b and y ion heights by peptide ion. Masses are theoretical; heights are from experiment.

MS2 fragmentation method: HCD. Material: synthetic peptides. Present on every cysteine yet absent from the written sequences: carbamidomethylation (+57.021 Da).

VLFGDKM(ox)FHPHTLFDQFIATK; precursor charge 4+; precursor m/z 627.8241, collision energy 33
(147.113 494)(y1) (213.160 1000)(b2) (248.160 701)(y2)
(319.198 896)(y3) (432.282 621)(y4) (476.236 161)(b12 3+)
(532.277 184)(b5) (579.350 598)(y5) (601.296 172)(b15 3+)
(663.327 184)(b11 2+) (707.409 310)(y6) (709.377 264)(y12 2+)
(713.850 345)(b12 2+) (717.023 195)(y18 3+) (754.379 126)(b19 3+)
(766.045 793)(y19 3+) (770.392 333)(b13 2+) (777.907 126)(y13 2+)
(803.740 230)(y20 3+) (822.436 471)(y7) (843.927 184)(b14 2+)
(901.440 586)(b15 2+) (965.469 391)(b16 2+) (969.504 310)(y8)
(1091.534 253)(b9) (1183.636 126)(y10)

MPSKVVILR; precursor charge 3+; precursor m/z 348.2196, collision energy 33
(175.119 430)(y1) (288.203 350)(y2) (364.263 80)(y6 2+)
(401.287 530)(y3) (407.779 70)(y7 2+) (456.305 70)(y8 2+)
(500.355 870)(y4) (543.296 50)(b5) (599.424 1000)(y5)
(727.519 370)(y6) (814.551 690)(y7)

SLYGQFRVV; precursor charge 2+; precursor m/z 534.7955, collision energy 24
(118.086 30)(y1) (201.123 580)(b2) (217.155 60)(y2)
(324.695 40)(y5 2+) (364.187 150)(b3) (373.256 80)(y3)
(421.208 40)(b4) (426.722 80)(b7 2+) (434.737 900)(y7 2+)
(476.256 60)(b8 2+) (491.279 40)(y8 2+) (520.324 270)(y4)
(549.267 30)(b5) (648.383 150)(y5) (696.335 10)(b6)
(705.404 760)(y6) (852.436 70)(b7) (868.468 1000)(y7)
(951.505 30)(b8)

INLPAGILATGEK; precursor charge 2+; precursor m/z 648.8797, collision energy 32
(147.113 40)(y1) (228.134 990)(b2) (333.177 30)(y3)
(341.218 110)(b3) (434.225 70)(y4) (478.774 340)(y10 2+)
(505.262 80)(y5) (509.308 30)(b5) (535.316 80)(y11 2+)
(618.346 120)(y6) (731.430 30)(y7) (788.451 170)(y8)
(859.488 170)(y9) (956.541 1000)(y10) (1069.625 110)(y11)
(1183.668 30)(y12)

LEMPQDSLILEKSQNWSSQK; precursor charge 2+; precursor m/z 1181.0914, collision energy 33
(147.113 28)(y1) (243.134 722)(b2) (275.171 111)(y2)
(362.203 292)(y3) (374.174 111)(b3) (449.235 486)(y4)
(599.286 42)(b5) (635.315 194)(y5) (714.313 56)(b6)
(749.358 236)(y6) (801.345 111)(b7) (877.416 139)(y7)
(914.429 181)(b8) (964.448 569)(y8) (994.508 1000)(y17 2+)
(1027.513 181)(b9) (1060.028 278)(y18 2+) (1092.543 444)(y9)
(1221.586 431)(y10) (1334.670 569)(y11) (1447.754 222)(y12)
(1560.838 42)(y13) (1647.870 97)(y14)

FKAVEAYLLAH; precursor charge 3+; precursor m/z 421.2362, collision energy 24
(156.077 710)(y1) (227.114 460)(y2) (227.145 150)(y4 2+)
(276.171 80)(b2) (308.676 150)(y5 2+) (323.682 100)(b6 2+)
(340.198 690)(y3) (347.208 80)(b3) (446.276 120)(b4)
(453.282 1000)(y4) (575.319 190)(b5) (616.345 310)(y5)
(646.356 700)(b6) (687.382 140)(y6) (809.419 360)(b7)

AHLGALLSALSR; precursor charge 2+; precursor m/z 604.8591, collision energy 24
(175.119 20)(y1) (209.103 1000)(b2) (262.151 40)(y2)
(322.187 630)(b3) (375.235 20)(y3) (379.209 70)(b4)
(446.272 50)(y4) (450.246 160)(b5) (500.811 10)(y10 2+)
(533.304 170)(y5) (563.330 160)(b6) (569.341 280)(y11 2+)
(646.388 200)(y6) (676.414 120)(b7) (759.472 170)(y7)
(763.446 30)(b8) (830.509 90)(y8) (834.483 10)(b9)
(887.531 730)(y9) (947.567 20)(b10) (1000.615 820)(y10)
(1034.599 10)(b11)

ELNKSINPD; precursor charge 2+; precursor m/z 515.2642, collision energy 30
(231.098 1000)(y2) (243.140 40)(b4 2+) (345.140 50)(y3)
(357.177 30)(b3) (485.272 30)(b4) (572.304 30)(b5)
(673.352 30)(y6) (685.388 30)(b6) (787.394 110)(y7)
(799.431 110)(b7)

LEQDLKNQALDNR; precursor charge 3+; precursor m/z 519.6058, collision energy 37
(175.119 100)(y1) (243.134 200)(b2) (259.140 10)(y4 2+)
(289.162 1000)(y2) (371.193 30)(b3) (404.189 220)(y3)
(479.757 120)(y8 2+) (486.219 40)(b4) (517.273 330)(y4)
(536.299 70)(y9 2+) (588.310 330)(y5) (593.812 50)(y10 2+)
(599.304 60)(b5) (657.842 40)(y11 2+) (716.369 210)(y6)
(722.363 30)(y12 2+) (830.411 550)(y7) (958.506 160)(y8)
(1071.591 50)(y9) (1186.617 40)(y10)

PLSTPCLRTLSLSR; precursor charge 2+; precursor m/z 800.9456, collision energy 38
(175.119 1000)(y1) (211.144 823)(b2) (262.151 104)(y2)
(298.176 448)(b3) (375.235 52)(y3) (399.224 115)(b4)
(462.267 104)(y4) (473.296 52)(y8 2+) (575.351 94)(y5)
(601.837 271)(y10 2+) (652.361 52)(y11 2+) (676.399 281)(y6)
(695.877 52)(y12 2+) (752.419 115)(y13 2+) (925.492 94)(b8)
(1202.667 42)(y10) (1426.772 94)(b13)

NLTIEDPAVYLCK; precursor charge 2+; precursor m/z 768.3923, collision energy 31
(147.113 330)(y1) (228.134 910)(b2) (307.143 310)(y2)
(329.182 490)(b3) (420.228 220)(y3) (583.291 570)(y4)
(682.359 140)(y5) (850.449 1000)(y7) (965.476 390)(y8)
(1094.519 650)(y9) (1207.603 410)(y10) (1308.650 480)(y11)